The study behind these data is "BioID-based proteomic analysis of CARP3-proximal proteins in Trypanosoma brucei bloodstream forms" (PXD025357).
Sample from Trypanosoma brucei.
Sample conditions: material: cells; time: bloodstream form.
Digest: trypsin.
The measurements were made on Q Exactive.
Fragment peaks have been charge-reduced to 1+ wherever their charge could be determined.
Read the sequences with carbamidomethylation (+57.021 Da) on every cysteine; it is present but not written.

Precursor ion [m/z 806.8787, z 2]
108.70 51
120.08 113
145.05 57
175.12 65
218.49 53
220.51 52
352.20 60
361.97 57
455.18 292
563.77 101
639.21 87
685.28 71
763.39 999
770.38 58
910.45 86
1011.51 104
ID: (pyro)-QLDDFTFPCLFAR (90%)
Modifications: cyclisation to pyroglutamate on the N-terminus; Precursor error: +2.3 ppm; Bonds covered: 4 of 12; From protein: propanoyl-CoA C-acyltransferase (Tb08.26A17.500, Q57XD5); Observed mass: 1611.743 Da; Residues whose order the peaks leave open: Q1-D4, T6-F7, P8-A12
Ions assigned:
  120.08 immonium F
  175.12 y1+
  455.18 b4+
  763.39 y6+
  1011.51 y8+